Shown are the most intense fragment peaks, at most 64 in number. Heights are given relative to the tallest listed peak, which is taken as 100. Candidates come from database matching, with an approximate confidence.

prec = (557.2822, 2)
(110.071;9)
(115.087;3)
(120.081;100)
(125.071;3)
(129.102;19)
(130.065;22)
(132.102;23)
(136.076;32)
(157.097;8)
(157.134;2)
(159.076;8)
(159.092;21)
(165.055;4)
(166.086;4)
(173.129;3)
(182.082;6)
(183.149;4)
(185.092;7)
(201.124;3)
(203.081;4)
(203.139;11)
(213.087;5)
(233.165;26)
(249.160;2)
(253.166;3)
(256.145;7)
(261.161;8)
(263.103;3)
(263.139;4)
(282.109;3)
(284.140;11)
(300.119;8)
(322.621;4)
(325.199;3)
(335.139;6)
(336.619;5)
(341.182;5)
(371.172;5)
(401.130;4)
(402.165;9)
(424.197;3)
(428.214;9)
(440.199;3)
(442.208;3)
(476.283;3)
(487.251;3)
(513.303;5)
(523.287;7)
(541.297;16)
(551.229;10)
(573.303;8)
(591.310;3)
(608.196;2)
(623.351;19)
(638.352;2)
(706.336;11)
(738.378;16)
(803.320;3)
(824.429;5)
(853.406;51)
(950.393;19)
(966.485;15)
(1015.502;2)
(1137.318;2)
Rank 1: FLDDSTLRF (confidence 99%)
Chemical formula: C51H76N12O16
Calculated mass: 1112.5502 Da
Matched intensity: 37%
Precursor neutral mass: 1112.550 Da
Residues whose order the peaks leave open: S5-R8
Fragment matches: 120.081 (Imm-F) | 166.086 (y1) | 233.165 (a2) | 261.161 (b2) | 623.351 (y5) | 738.378 (y6) | 853.406 (y7) | 966.485 (y8)
Likely co-fragmented peptide: SPDKIPWSAL (2+, m/z 557.30): 132.102 (y1) | 185.092 (b2) | 203.139 (y2) | 300.119 (b3) | 428.214 (b4) | 541.297 (b5) | 573.303 (y5) | 638.352 (b6) | 824.429 (b7)

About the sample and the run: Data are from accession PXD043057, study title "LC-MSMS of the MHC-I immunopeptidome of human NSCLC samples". The sample comes from Homo sapiens. Sample conditions: material: lung tumor tissue; clinical group: non-small cell lung carcinoma; extract: MHC class I immunoprecipitation (W6/32), eluted peptides. There was no protease digestion in this experiment. The mass spectrometer was orbitrap.